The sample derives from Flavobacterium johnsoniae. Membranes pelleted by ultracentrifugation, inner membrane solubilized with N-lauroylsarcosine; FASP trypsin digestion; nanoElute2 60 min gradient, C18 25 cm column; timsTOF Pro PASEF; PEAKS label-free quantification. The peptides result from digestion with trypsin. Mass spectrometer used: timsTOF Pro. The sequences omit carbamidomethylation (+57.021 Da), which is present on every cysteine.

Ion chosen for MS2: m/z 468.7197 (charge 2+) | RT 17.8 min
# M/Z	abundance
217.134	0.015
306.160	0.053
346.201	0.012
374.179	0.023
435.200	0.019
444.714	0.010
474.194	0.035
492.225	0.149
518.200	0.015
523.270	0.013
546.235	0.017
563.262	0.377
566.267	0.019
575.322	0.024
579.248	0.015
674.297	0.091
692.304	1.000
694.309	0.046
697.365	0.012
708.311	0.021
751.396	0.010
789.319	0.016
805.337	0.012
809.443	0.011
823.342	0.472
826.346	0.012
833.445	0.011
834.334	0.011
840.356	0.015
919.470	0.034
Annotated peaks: 306.160 [y2], 435.200 [y3], 492.225 [y4], 563.262 [y5], 692.304 [y6], 823.342 [y7], 374.179 [b3], 546.235 [y5-NH3], 674.297 [y6-H2O], 805.337 [y7-H2O]
ID: IMEAGEMR
Certainty: very high
PTMs: none | Monoisotopic mass: 935.4205 Da | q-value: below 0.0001 | Order not shown by the fragments: M7-R8